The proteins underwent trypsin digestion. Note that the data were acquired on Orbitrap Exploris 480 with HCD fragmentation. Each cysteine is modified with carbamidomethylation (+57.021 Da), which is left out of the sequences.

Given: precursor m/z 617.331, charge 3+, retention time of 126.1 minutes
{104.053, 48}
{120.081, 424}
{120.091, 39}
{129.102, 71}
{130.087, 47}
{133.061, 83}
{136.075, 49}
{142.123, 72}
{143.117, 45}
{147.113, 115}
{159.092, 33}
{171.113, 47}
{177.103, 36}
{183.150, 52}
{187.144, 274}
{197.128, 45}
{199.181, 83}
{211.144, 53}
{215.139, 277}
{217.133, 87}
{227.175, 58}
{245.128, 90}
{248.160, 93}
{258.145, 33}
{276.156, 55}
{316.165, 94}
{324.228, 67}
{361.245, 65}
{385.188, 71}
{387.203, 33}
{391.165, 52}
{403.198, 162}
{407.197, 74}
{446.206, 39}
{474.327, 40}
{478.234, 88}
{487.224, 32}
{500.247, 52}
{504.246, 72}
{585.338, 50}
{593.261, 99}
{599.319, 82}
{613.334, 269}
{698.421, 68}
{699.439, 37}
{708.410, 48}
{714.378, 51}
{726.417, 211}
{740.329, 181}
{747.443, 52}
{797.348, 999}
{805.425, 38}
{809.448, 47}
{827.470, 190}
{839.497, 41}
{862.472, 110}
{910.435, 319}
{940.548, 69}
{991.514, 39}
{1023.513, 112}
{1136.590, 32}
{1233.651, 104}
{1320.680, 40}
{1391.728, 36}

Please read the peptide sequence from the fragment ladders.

Neutral mass 1848.971 Da (precursor m/z 617.331, 3+).

y-ion ladder, read starting at the C-terminus, from H2O plus a proton (19.018):
y1 147.113: +128.095 = K
y2 276.156: +129.043 = E
y3 407.197: +131.041 = M
y4 478.234: +71.037 = A
y5 593.261: +115.027 = D
y6 740.329: +147.068 = F
y7 797.348: +57.019 = G
y8 910.435: +113.087 = L/I
y9 1023.513: +113.078 = L/I
y10 1136.590: +113.077 = L/I
y11 1233.651: +97.061 = P
y12 1320.680: +87.029 = S
y13 1391.728: +71.048 = A
From the last y ion to the whole peptide (MH+): 458.25 = a gap of unknown composition

b ladder, read from the N-terminal end, beginning with a proton (1.007):
b2 215.139: +214.132 = a gap that fits L/I + T (order open)
b 714.378: +499.239 = a gap of unknown composition
b 827.470: +113.092 = L/I
b 940.548: +113.078 = L/I

Joining the ladders at b 215.139 and y 1391.728: 244.12 = a gap that fits F + P, or L/I + M (order open)

What the steps support is <214.132><244.12>ASPLLLGFDAMEK; they leave the rest open. Mass does not tell L from I, so L stands for either.

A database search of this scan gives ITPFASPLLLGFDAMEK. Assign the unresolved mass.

IT weighs 214.132, for the gap of 214.132.
PF weighs 244.121, for the gap of 244.12.
The peptide's calculated mass is 1848.970 Da.

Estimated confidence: 99%
Labelled peaks: 797.348 [y7], 120.081 [immonium F], 910.435 [y8], 215.139 [b2], 187.144 [a2], 613.334 [internal PFASPL], 827.470 [b8], 740.329 [y6], 403.198 [internal PFAS], 147.113 [y1], 1023.513 [y9], 1233.651 [y11], 593.261 [y5], 316.165 [internal PFA], 245.128 [internal PF], 478.234 [y4], 217.133 [internal PF-CO], 199.181 [internal LL-CO], 599.319 [b6-H2O], 407.197 [y3], 129.102 [y1-H2O], 940.548 [b9], 324.228 [internal PLL], 227.175 [internal LL], 276.156 [y2], 211.144 [internal PL], 391.165 [internal GFDA], 500.247 [internal PFASP], 183.150 [internal PL-CO], 714.378 [b7], 104.053 [immonium M], 130.087 [y1-NH3], 809.448 [b8-H2O], 171.113 [internal LG], 143.117 [internal LG-CO], 197.128 [b2-H2O], 1320.680 [y12], 1391.728 [y13], 258.145 [y2-H2O], 1136.590 [y10]